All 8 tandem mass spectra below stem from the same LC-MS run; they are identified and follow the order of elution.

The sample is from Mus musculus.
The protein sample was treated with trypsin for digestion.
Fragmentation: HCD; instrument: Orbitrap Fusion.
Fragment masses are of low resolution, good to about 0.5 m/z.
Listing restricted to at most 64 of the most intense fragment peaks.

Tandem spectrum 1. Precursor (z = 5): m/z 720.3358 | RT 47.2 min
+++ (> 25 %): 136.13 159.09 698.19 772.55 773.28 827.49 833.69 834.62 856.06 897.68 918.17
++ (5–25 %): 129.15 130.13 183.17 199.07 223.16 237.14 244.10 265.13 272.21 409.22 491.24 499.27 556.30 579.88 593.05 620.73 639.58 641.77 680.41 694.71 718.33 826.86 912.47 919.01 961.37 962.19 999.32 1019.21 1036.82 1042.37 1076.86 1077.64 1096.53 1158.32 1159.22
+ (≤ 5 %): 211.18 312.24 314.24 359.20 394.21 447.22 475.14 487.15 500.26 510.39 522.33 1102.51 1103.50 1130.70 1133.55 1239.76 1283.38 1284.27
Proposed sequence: IPTYEDQWSYYDDKQPYQPRPFENQHPR
Reliability: very high
Chemical formula: C164H225N43O50
Calculated monoisotopic mass: 3596.6385 Da
Protein match: Tight junction protein 1 (Tjp1, P39447)
Species: Mus musculus
Measured neutral mass: 3596.643 Da
Explained peaks: 136.13: imm. Y, 159.09: imm. W, 183.17: a2, 211.18: b2, 272.21: y2, 312.24: b3, 409.22: y3, 447.22: a4, 475.14: b4, 639.58: y10^2, 641.77: y15^3, 718.33: y17^3, 772.55: y18^3, 826.86: y19^3, 833.69: y13^2, 856.06: y20^3, 897.68: y14^2, 918.17: y21^3, 961.37: y15^2, 1019.21: y16^2, 1076.86: y17^2, 1102.51: b9-H2O, 1158.32: y18^2, 1239.76: y19^2

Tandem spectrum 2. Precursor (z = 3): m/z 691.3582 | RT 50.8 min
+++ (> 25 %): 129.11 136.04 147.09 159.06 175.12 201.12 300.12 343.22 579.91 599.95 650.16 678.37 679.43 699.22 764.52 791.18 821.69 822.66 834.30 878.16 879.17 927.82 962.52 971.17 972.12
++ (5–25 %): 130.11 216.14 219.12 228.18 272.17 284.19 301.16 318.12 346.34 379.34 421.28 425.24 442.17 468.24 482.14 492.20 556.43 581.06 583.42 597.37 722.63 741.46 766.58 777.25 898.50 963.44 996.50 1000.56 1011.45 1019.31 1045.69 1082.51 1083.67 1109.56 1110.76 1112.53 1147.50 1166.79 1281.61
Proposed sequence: MSVLNMVVSRNPGNTEPVK
Reliability: very high
Chemical formula: C87H150N26O28S2
Calculated monoisotopic mass: 2071.0554 Da
Protein match: Pre-rRNA-processing protein TSR1 homolog (Tsr1, Q5SWD9)
Species: Mus musculus
Measured neutral mass: 2071.053 Da
Explained peaks: 129.11: y1-H2O, 147.09: y1, 201.12: b2-H2O, 219.12: b2, 228.18: y2-H2O, 300.12: b3-H2O, 318.12: b3, 343.22: y3, 421.28: y8^2, 556.43: y10^2, 599.95: y11^2, 699.22: y13^2, 741.46: b14-H2O^2, 764.52: y14^2, 821.69: y15^2, 878.16: y16^2, 927.82: y17^2, 971.17: y18^2

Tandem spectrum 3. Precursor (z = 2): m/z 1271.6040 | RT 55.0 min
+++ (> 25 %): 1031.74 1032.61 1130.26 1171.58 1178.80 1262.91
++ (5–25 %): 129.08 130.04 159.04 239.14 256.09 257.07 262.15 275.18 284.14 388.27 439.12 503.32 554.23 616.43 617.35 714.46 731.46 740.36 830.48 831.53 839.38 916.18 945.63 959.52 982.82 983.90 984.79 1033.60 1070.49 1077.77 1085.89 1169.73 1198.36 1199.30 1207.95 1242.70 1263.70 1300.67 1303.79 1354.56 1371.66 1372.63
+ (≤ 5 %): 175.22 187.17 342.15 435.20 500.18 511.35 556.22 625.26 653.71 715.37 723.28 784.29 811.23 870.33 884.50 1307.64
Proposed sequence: WPPEDDVCKTEAPEDVDLDLKK
Reliability: very high
Chemical formula: C111H172N26O40S
Calculated monoisotopic mass: 2541.1945 Da
Protein match: LIM domain and actin-binding protein 1 (Lima1, Q9ERG0)
Species: Mus musculus
Measured neutral mass: 2541.193 Da
Explained peaks: 129.08: y1-H2O, 256.09: a2, 275.18: y2, 284.14: b2, 388.27: y3, 503.32: y4, 616.43: y5, 617.35: y5 M+1, 625.26: b5, 714.46: y6-NH3, 715.37: y6-NH3 M+1, 723.28: b6-NH3, 731.46: y6, 740.36: b6, 830.48: y7, 831.53: y7 M+1, 839.38: b7, 945.63: y8, 959.52: y17^2, 1070.49: b9, 1130.26: y20^2, 1169.73: y21-H2O^2, 1171.58: b10 or y10, 1178.80: y21^2, 1242.70: y11, 1262.91: p-H2O^2, 1300.67: b11, 1354.56: b12-NH3, 1371.66: y12 or b12

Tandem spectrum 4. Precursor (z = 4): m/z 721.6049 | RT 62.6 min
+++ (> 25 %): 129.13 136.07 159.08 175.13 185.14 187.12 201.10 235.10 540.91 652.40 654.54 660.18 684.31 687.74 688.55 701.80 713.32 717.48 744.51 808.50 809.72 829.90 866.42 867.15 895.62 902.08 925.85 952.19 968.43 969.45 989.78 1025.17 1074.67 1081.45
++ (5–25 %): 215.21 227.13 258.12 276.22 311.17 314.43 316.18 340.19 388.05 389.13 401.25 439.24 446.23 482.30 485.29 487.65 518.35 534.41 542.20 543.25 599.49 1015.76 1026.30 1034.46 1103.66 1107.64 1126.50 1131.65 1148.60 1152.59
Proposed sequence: [Gln->pyro-Glu]-QAQQERDELADEIANSSGKGALALEEK
Reliability: high
Chemical formula: C119H195N35O48
Calculated monoisotopic mass: 2882.3894 Da
Protein match: Myosin-9 (Myh9, Q8VDD5)
Species: Mus musculus
Measured neutral mass: 2882.390 Da
Explained peaks: 129.13: y1-H2O, 258.12: y2-H2O, 276.22: y2, 311.17: b3, 439.24: b4, 518.35: y4, 652.40: y13^2, 684.31: y6-H2O, 687.74: y14^2, 717.48: p-H2O^4, 744.51: y15^2, 866.42: y17^2, 902.08: y18^2, 968.43: b8, 969.45: b8 M+1, 1015.76: y10, 1081.45: b9, 1152.59: b10

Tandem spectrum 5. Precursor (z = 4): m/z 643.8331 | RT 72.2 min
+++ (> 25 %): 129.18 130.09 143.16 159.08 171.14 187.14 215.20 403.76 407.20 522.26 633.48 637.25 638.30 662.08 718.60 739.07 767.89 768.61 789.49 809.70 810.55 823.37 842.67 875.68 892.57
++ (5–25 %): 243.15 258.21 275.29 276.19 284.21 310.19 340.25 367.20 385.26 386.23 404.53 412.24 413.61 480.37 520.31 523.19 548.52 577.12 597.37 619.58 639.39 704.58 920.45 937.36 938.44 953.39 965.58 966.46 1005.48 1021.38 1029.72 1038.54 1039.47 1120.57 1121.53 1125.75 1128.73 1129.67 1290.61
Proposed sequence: GILTLKYPIEHGIVTNWDDMEK
Reliability: very high
Chemical formula: C117H182N28O35S
Calculated monoisotopic mass: 2571.3043 Da
Measured neutral mass: 2571.303 Da
Explained peaks: 129.18: y1-H2O, 130.09: y1-NH3, 143.16: a2, 159.08: imm. W, 171.14: b2, 258.21: y2-H2O, 276.19: y2, 284.21: b3, 310.19: y5-H2O^2, 367.20: b4-H2O, 385.26: b4, 386.23: b4 M+1, 407.20: y3, 412.24: y6^2, 480.37: b5-H2O, 522.26: y4, 523.19: y4 M+1, 633.48: b11^2, 637.25: y5, 638.30: y5 M+1, 662.08: b12^2, 718.60: b13^2, 767.89: b14^2, 789.49: b7, 809.70: b21^3 or b15-H2O^2, 823.37: y6, 875.68: b16^2, 892.57: y15^2, 920.45: y7-NH3, 937.36: y7, 1021.38: y8-NH3, 1120.57: y9-NH3, 1121.53: y9-NH3 M+1, 1128.73: b10, 1290.61: y11-NH3

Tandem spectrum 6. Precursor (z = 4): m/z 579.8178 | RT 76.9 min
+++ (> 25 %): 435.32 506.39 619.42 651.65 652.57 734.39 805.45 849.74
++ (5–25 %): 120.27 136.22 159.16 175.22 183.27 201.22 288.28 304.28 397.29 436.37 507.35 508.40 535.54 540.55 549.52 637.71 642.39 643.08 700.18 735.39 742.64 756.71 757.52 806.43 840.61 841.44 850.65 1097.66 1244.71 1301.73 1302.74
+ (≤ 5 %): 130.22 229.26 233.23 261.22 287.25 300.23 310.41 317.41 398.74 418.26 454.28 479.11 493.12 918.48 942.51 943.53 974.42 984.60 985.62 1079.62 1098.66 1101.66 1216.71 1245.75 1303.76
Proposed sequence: EAGFKRPVVLFGPIADIAMER
Reliability: very high
Chemical formula: C106H170N28O28S
Calculated monoisotopic mass: 2315.2460 Da
Protein match: Tight junction protein 2 (Tjp2, Q9Z0U1)
Species: Mus musculus
Measured neutral mass: 2315.242 Da
Explained peaks: 120.27: imm. F, 175.22: y1, 201.22: b2, 287.25: y2-NH3, 304.28: y2, 310.41: y5^2, 418.26: y3-NH3, 435.32: y3, 436.37: y3 M+1, 506.39: y4, 507.35: y4 M+1, 540.55: b10-H2O^2, 549.52: b10^2, 619.42: y5, 642.39: b12-H2O^2, 651.65: b12^2, 700.18: b13^2, 734.39: y6, 735.39: y6 M+1, 756.71: b14^2, 805.45: y7, 806.43: y7 M+1, 840.61: b16-H2O^2, 849.74: b16^2, 918.48: y8, 984.60: b9, 985.62: b9 M+1, 1097.66: b10, 1098.66: b10 M+1, 1244.71: b11, 1245.75: b11 M+1, 1301.73: b12, 1302.74: b12 M+1

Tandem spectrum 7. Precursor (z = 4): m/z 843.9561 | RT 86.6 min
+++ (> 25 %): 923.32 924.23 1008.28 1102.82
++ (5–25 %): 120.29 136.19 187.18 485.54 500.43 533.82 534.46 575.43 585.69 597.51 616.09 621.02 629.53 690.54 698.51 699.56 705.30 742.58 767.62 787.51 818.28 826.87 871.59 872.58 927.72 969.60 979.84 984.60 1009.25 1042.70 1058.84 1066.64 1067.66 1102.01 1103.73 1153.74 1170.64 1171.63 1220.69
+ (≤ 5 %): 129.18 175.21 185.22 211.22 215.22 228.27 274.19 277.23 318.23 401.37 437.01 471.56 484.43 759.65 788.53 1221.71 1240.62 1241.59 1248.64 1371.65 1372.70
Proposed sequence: LRTLLTGDGGGESTGLPLTQGKDAYELEVLLR
Reliability: very high
Chemical formula: C147H246N40O50
Calculated monoisotopic mass: 3371.7936 Da
Protein match: Myosin phosphatase Rho-interacting protein (Mprip, P97434)
Species: Mus musculus
Measured neutral mass: 3371.795 Da
Explained peaks: 136.19: imm. Y, 175.21: y1, 401.37: y3, 484.43: b4, 500.43: y4, 597.51: b5, 616.09: y16^3, 629.53: y5, 698.51: b6, 742.58: y6, 767.62: y13^2, 818.28: y14^2, 871.59: y7, 923.32: y16^2, 927.72: b9, 979.84: y17^2, 1008.28: y18^2, 1058.84: y19^2, 1102.01: y20^2, 1153.74: b12-NH3, 1170.64: b12, 1171.63: b12 M+1, 1220.69: y10, 1221.71: y10 M+1, 1240.62: b13-NH3, 1241.59: b13-NH3 M+1

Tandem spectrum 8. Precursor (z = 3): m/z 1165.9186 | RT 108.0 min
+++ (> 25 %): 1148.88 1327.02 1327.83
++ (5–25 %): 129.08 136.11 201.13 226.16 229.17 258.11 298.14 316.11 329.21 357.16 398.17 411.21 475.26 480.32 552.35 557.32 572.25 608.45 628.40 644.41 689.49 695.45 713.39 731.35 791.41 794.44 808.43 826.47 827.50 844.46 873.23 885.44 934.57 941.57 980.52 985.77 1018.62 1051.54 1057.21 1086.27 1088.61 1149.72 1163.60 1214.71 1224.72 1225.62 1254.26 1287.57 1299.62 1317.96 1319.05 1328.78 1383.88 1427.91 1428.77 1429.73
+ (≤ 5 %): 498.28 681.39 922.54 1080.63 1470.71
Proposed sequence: DLSLQSSLPQMPMTQMAAHPPVANGVLEYLEK
Reliability: high
Chemical formula: C153H247N39O48S3
Calculated monoisotopic mass: 3494.7248 Da
Protein match: Immunoglobulin-like domain-containing receptor 1 (Ildr1, Q8CBR1)
Species: Mus musculus
Measured neutral mass: 3494.734 Da
Explained peaks: 129.08: y1-H2O, 136.11: imm. Y, 201.13: a2, 229.17: b2, 258.11: y2-H2O, 298.14: b3-H2O, 316.11: b3, 411.21: b4-H2O, 552.35: y4, 557.32: b5, 644.41: b6, 681.39: y5, 713.39: b7-H2O, 731.35: b7, 794.44: y6, 826.47: b8-H2O, 844.46: b8, 941.57: b9, 1051.54: b10-H2O, 1148.88: y21^2, 1327.02: y24^2, 1428.77: y13